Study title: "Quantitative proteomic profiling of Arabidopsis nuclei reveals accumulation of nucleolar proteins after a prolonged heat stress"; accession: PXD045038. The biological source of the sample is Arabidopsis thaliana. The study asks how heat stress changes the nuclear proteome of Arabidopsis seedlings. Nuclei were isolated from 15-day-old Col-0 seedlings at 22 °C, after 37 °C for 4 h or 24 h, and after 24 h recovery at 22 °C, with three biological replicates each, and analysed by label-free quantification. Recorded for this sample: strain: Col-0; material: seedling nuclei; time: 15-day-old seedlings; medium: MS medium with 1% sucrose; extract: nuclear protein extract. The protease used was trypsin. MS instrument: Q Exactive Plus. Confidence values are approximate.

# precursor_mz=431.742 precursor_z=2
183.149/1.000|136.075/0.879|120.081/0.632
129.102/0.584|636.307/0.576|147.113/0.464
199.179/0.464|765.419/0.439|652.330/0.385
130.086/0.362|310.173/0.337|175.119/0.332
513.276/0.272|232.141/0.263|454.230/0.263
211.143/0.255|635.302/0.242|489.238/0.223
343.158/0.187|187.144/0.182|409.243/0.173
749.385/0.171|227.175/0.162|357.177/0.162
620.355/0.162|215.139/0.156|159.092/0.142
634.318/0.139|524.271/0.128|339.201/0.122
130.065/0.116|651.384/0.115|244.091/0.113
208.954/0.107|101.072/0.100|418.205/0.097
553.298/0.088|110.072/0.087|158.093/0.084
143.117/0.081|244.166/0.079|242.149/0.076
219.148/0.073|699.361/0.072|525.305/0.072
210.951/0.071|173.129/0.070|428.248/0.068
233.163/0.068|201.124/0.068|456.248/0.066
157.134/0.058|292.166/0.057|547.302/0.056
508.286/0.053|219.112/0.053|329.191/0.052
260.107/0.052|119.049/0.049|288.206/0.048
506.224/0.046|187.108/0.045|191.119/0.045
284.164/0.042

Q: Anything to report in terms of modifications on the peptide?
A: Negative.

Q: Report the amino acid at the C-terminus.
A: Arginine (R).

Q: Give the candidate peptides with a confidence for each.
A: LLFAADGR (99%)

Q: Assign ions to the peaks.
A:
120.081: imm F
636.307: y6
199.179: a2
175.119: y1
232.141: y2
489.238: y5
749.385: y7
227.175: b2
244.091: internal-ADG
418.205: y4
158.093: y1-NH3